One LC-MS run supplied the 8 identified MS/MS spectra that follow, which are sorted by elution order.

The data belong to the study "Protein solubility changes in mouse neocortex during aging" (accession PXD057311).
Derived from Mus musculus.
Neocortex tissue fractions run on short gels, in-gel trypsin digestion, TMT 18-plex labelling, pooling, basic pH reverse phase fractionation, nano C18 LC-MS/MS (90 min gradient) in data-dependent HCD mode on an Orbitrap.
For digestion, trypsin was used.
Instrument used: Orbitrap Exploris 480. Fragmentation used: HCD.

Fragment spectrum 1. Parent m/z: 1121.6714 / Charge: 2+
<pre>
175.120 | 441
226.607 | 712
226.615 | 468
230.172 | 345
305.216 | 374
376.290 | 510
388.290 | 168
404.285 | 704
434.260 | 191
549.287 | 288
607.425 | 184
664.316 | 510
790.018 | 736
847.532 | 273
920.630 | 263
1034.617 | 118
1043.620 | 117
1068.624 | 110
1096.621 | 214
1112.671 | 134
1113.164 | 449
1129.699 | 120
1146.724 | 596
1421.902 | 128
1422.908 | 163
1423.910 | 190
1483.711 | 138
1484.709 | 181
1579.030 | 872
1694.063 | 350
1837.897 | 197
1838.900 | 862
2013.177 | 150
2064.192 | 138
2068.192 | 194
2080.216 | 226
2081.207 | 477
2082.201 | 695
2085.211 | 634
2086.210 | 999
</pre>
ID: [TMTpro]-EDDK[TMTpro]PETVIK[TMTpro]R
ID confidence: 99%
Calculated mass: 2241.3150 Da
Ions assigned:
<pre>
175.120 | 441 <y1>
226.607 | 712 <?>
226.615 | 468 <?>
230.172 | 345 <?>
305.216 | 374 <tag ion>
376.290 | 510 <?>
388.290 | 168 <?>
404.285 | 704 <?>
434.260 | 191 <b1>
549.287 | 288 <b2>
607.425 | 184 <y2>
664.316 | 510 <b3>
790.018 | 736 <y8++>
847.532 | 273 <y9++>
920.630 | 263 <y5>
1034.617 | 118 <b10++>
1043.620 | 117 <?>
1068.624 | 110 <a4>
1096.621 | 214 <b4>
1112.671 | 134 <precursor-H2O++>
1113.164 | 449 <precursor-NH3++>
1129.699 | 120 <y7-NH3>
1146.724 | 596 <y7>
1421.902 | 128 <?>
1422.908 | 163 <?>
1423.910 | 190 <?>
1483.711 | 138 <?>
1484.709 | 181 <?>
1579.030 | 872 <y8>
1694.063 | 350 <y9>
1837.897 | 197 <?>
1838.900 | 862 <?>
2013.177 | 150 <?>
2064.192 | 138 <?>
2068.192 | 194 <?>
2080.216 | 226 <?>
2081.207 | 477 <?>
2082.201 | 695 <?>
2085.211 | 634 <?>
2086.210 | 999 <?>
</pre>

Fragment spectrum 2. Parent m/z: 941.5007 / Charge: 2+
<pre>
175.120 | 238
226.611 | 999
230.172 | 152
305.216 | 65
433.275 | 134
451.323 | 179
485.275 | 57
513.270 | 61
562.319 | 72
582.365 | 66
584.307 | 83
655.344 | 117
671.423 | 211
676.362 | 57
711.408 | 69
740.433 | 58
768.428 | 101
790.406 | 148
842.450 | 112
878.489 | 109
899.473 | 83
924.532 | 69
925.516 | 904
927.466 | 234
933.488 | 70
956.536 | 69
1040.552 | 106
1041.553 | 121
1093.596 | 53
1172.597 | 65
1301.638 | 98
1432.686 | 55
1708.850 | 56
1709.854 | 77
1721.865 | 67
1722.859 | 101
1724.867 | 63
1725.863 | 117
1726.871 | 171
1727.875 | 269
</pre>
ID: [TMTpro]-QENNHLMEMK[TMTpro]
ID confidence: 99%
Calculated mass: 1880.9734 Da
Ions assigned:
<pre>
175.120 | 238 <?>
226.611 | 999 <?>
230.172 | 152 <?>
305.216 | 65 <tag ion>
433.275 | 134 <b1>
451.323 | 179 <y1>
485.275 | 57 <?>
513.270 | 61 <?>
562.319 | 72 <b2>
582.365 | 66 <y2>
584.307 | 83 <?>
655.344 | 117 <?>
671.423 | 211 <?>
676.362 | 57 <b3>
711.408 | 69 <y3>
740.433 | 58 <?>
768.428 | 101 <?>
790.406 | 148 <b4>
842.450 | 112 <y4>
878.489 | 109 <?>
899.473 | 83 <a5>
924.532 | 69 <?>
925.516 | 904 <?>
927.466 | 234 <b5>
933.488 | 70 <?>
956.536 | 69 <?>
1040.552 | 106 <b6>
1041.553 | 121 <b6 M+1>
1093.596 | 53 <?>
1172.597 | 65 <?>
1301.638 | 98 <?>
1432.686 | 55 <y9-NH3>
1708.850 | 56 <?>
1709.854 | 77 <?>
1721.865 | 67 <?>
1722.859 | 101 <?>
1724.867 | 63 <?>
1725.863 | 117 <?>
1726.871 | 171 <?>
1727.875 | 269 <?>
</pre>

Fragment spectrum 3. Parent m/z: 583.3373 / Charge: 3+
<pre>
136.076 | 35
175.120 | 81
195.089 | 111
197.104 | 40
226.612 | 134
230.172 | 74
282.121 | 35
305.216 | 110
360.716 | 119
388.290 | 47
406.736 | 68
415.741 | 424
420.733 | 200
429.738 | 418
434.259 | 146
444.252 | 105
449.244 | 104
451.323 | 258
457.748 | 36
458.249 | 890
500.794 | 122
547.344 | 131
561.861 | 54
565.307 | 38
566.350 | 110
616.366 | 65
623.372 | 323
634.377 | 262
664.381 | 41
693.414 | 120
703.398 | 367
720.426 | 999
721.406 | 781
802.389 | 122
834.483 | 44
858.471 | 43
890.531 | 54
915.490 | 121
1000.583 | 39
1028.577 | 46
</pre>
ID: [TMTpro]-EISSHGLPGDK[TMTpro]
ID confidence: 99%
Calculated mass: 1746.9761 Da
Ions assigned:
<pre>
136.076 | 35 <?>
175.120 | 81 <?>
195.089 | 111 <int. HG>
197.104 | 40 <?>
226.612 | 134 <?>
230.172 | 74 <?>
282.121 | 35 <int. SHG>
305.216 | 110 <tag ion>
360.716 | 119 <y4++>
388.290 | 47 <?>
406.736 | 68 <?>
415.741 | 424 <?>
420.733 | 200 <b5-H2O++>
429.738 | 418 <b5++>
434.259 | 146 <b1>
444.252 | 105 <?>
449.244 | 104 <b6-H2O++>
451.323 | 258 <y1>
457.748 | 36 <?>
458.249 | 890 <b6++>
500.794 | 122 <?>
547.344 | 131 <b2>
561.861 | 54 <?>
565.307 | 38 <?>
566.350 | 110 <y2>
616.366 | 65 <b3-H2O>
623.372 | 323 <y3>
634.377 | 262 <b3>
664.381 | 41 <?>
693.414 | 120 <a4>
703.398 | 367 <b4-H2O>
720.426 | 999 <y4>
721.406 | 781 <b4>
802.389 | 122 <?>
834.483 | 44 <?>
858.471 | 43 <b5>
890.531 | 54 <y6>
915.490 | 121 <b6>
1000.583 | 39 <a7>
1028.577 | 46 <b7>
</pre>

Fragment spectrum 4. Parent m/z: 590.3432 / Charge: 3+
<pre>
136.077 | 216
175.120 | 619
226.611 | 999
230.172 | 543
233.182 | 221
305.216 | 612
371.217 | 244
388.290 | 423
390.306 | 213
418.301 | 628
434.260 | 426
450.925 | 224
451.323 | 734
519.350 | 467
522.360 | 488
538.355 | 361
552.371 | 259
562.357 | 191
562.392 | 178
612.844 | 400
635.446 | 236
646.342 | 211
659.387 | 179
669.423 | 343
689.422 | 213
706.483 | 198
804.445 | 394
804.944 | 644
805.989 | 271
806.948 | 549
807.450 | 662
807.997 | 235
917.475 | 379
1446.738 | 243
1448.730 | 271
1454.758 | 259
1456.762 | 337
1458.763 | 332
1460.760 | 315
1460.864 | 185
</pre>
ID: [TMTpro]-K[TMTpro]DEENILSGR
ID confidence: 90%
Calculated mass: 1767.9976 Da
Ions assigned:
<pre>
136.077 | 216 <?>
175.120 | 619 <y1>
226.611 | 999 <?>
230.172 | 543 <?>
233.182 | 221 <?>
305.216 | 612 <tag ion>
371.217 | 244 <?>
388.290 | 423 <?>
390.306 | 213 <?>
418.301 | 628 <?>
434.260 | 426 <?>
450.925 | 224 <?>
451.323 | 734 <?>
519.350 | 467 <?>
522.360 | 488 <?>
538.355 | 361 <?>
552.371 | 259 <?>
562.357 | 191 <?>
562.392 | 178 <?>
612.844 | 400 <b5++>
635.446 | 236 <?>
646.342 | 211 <?>
659.387 | 179 <y6>
669.423 | 343 <?>
689.422 | 213 <?>
706.483 | 198 <?>
804.445 | 394 <?>
804.944 | 644 <?>
805.989 | 271 <?>
806.948 | 549 <?>
807.450 | 662 <?>
807.997 | 235 <?>
917.475 | 379 <y8>
1446.738 | 243 <?>
1448.730 | 271 <?>
1454.758 | 259 <?>
1456.762 | 337 <?>
1458.763 | 332 <?>
1460.760 | 315 <?>
1460.864 | 185 <?>
</pre>

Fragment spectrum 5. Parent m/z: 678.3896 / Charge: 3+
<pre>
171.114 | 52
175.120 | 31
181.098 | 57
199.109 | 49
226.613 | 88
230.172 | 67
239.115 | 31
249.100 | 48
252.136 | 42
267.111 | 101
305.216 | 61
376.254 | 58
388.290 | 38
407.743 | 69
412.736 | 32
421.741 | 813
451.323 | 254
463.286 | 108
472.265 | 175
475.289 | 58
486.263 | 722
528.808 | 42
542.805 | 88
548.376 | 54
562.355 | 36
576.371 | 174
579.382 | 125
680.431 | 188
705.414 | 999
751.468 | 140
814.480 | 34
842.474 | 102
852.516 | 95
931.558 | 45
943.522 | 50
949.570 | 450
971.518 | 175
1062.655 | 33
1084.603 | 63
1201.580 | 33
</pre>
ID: [TMTpro]-ASIEHEIPTATQK[TMTpro]
ID confidence: 90%
Calculated mass: 2032.1450 Da
Ions assigned:
<pre>
171.114 | 52 <int. PT-CO>
175.120 | 31 <?>
181.098 | 57 <int. PT-H2O>
199.109 | 49 <int. PT>
226.613 | 88 <?>
230.172 | 67 <?>
239.115 | 31 <int. EH-CO>
249.100 | 48 <int. EH-H2O>
252.136 | 42 <?>
267.111 | 101 <int. EH>
305.216 | 61 <tag ion>
376.254 | 58 <b1>
388.290 | 38 <?>
407.743 | 69 <?>
412.736 | 32 <b5-H2O++>
421.741 | 813 <b5++>
451.323 | 254 <y1>
463.286 | 108 <b2>
472.265 | 175 <?>
475.289 | 58 <y6++>
486.263 | 722 <b6++>
528.808 | 42 <?>
542.805 | 88 <b7++>
548.376 | 54 <a3>
562.355 | 36 <y2-NH3>
576.371 | 174 <b3>
579.382 | 125 <y2>
680.431 | 188 <y3>
705.414 | 999 <b4>
751.468 | 140 <y4>
814.480 | 34 <a5>
842.474 | 102 <b5>
852.516 | 95 <y5>
931.558 | 45 <y6-H2O>
943.522 | 50 <a6>
949.570 | 450 <y6>
971.518 | 175 <b6>
1062.655 | 33 <y7>
1084.603 | 63 <b7>
1201.580 | 33 <?>
</pre>

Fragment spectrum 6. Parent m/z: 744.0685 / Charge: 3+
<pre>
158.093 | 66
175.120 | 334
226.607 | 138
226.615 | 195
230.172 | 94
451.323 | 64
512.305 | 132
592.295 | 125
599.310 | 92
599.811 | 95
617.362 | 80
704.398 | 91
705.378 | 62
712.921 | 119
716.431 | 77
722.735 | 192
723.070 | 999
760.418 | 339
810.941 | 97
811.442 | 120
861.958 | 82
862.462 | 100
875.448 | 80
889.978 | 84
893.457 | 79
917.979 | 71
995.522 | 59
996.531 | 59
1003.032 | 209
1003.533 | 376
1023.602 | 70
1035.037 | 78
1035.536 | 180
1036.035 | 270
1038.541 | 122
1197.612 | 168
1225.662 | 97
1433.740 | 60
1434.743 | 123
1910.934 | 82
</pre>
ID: [TMTpro]-M[Oxidation]GTAVPRPPQDMGQLGVR
ID confidence: 90%
Calculated mass: 2229.1683 Da
Ions assigned:
<pre>
158.093 | 66 <y1-NH3>
175.120 | 334 <y1>
226.607 | 138 <?>
226.615 | 195 <?>
230.172 | 94 <?>
451.323 | 64 <?>
512.305 | 132 <?>
592.295 | 125 <?>
599.310 | 92 <y11++>
599.811 | 95 <y11++ M+1>
617.362 | 80 <b4-CH4SO>
704.398 | 91 <?>
705.378 | 62 <?>
712.921 | 119 <?>
716.431 | 77 <b5-CH4SO>
722.735 | 192 <precursor-CH4SO+++>
723.070 | 999 <?>
760.418 | 339 <y7>
810.941 | 97 <y15++>
811.442 | 120 <y15++ M+1>
861.958 | 82 <?>
862.462 | 100 <?>
875.448 | 80 <y8>
889.978 | 84 <y17++>
893.457 | 79 <?>
917.979 | 71 <?>
995.522 | 59 <?>
996.531 | 59 <?>
1003.032 | 209 <?>
1003.533 | 376 <?>
1023.602 | 70 <?>
1035.037 | 78 <?>
1035.536 | 180 <?>
1036.035 | 270 <?>
1038.541 | 122 <?>
1197.612 | 168 <y11>
1225.662 | 97 <?>
1433.740 | 60 <y13-NH3>
1434.743 | 123 <?>
1910.934 | 82 <?>
</pre>

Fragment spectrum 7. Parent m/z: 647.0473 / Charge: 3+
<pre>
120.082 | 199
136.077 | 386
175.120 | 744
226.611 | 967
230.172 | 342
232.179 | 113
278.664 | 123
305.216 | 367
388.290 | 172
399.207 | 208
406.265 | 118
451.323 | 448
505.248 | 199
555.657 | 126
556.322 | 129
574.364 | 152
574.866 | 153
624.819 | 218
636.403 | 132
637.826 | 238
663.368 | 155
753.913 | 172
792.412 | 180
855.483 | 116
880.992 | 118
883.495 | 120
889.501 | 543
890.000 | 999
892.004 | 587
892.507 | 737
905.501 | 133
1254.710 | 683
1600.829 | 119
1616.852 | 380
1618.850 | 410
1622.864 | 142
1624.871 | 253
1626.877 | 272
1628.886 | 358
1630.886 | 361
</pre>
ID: [TMTpro]-TQEELRELANK[TMTpro]
ID confidence: 90%
Calculated mass: 1938.1031 Da
Ions assigned:
<pre>
120.082 | 199 <?>
136.077 | 386 <?>
175.120 | 744 <?>
226.611 | 967 <?>
230.172 | 342 <?>
232.179 | 113 <?>
278.664 | 123 <?>
305.216 | 367 <tag ion>
388.290 | 172 <?>
399.207 | 208 <?>
406.265 | 118 <b1>
451.323 | 448 <y1>
505.248 | 199 <?>
555.657 | 126 <?>
556.322 | 129 <?>
574.364 | 152 <y7++>
574.866 | 153 <y7++ M+1>
624.819 | 218 <?>
636.403 | 132 <y3>
637.826 | 238 <?>
663.368 | 155 <b3>
753.913 | 172 <?>
792.412 | 180 <b4>
855.483 | 116 <?>
880.992 | 118 <?>
883.495 | 120 <?>
889.501 | 543 <?>
890.000 | 999 <?>
892.004 | 587 <?>
892.507 | 737 <?>
905.501 | 133 <b5>
1254.710 | 683 <?>
1600.829 | 119 <?>
1616.852 | 380 <?>
1618.850 | 410 <?>
1622.864 | 142 <?>
1624.871 | 253 <?>
1626.877 | 272 <?>
1628.886 | 358 <?>
1630.886 | 361 <?>
</pre>

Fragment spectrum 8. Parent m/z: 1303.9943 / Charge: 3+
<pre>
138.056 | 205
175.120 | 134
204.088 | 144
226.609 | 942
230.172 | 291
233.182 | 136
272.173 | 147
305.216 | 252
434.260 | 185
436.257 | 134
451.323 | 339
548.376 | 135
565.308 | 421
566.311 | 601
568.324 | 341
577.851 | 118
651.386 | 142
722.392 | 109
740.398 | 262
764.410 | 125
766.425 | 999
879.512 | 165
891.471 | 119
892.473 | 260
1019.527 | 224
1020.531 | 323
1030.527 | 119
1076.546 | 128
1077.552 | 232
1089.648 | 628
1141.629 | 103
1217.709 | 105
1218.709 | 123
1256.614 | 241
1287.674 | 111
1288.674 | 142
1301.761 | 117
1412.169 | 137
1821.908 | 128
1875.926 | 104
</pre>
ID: [TMTpro]-MQASK[TMTpro]FPEEGGFGDEDETEQPLLPTPGAAPR
ID confidence: 90%
Calculated mass: 3908.9388 Da
Ions assigned:
<pre>
138.056 | 205 <?>
175.120 | 134 <y1>
204.088 | 144 <?>
226.609 | 942 <?>
230.172 | 291 <?>
233.182 | 136 <?>
272.173 | 147 <y2>
305.216 | 252 <tag ion>
434.260 | 185 <?>
436.257 | 134 <b1>
451.323 | 339 <?>
548.376 | 135 <?>
565.308 | 421 <?>
566.311 | 601 <?>
568.324 | 341 <y6>
577.851 | 118 <b5++>
651.386 | 142 <b6++>
722.392 | 109 <b4>
740.398 | 262 <?>
764.410 | 125 <?>
766.425 | 999 <y8>
879.512 | 165 <y9>
891.471 | 119 <?>
892.473 | 260 <?>
1019.527 | 224 <?>
1020.531 | 323 <?>
1030.527 | 119 <?>
1076.546 | 128 <?>
1077.552 | 232 <?>
1089.648 | 628 <y11>
1141.629 | 103 <?>
1217.709 | 105 <y12>
1218.709 | 123 <y12 M+1>
1256.614 | 241 <?>
1287.674 | 111 <?>
1288.674 | 142 <?>
1301.761 | 117 <b6>
1412.169 | 137 <?>
1821.908 | 128 <?>
1875.926 | 104 <?>
</pre>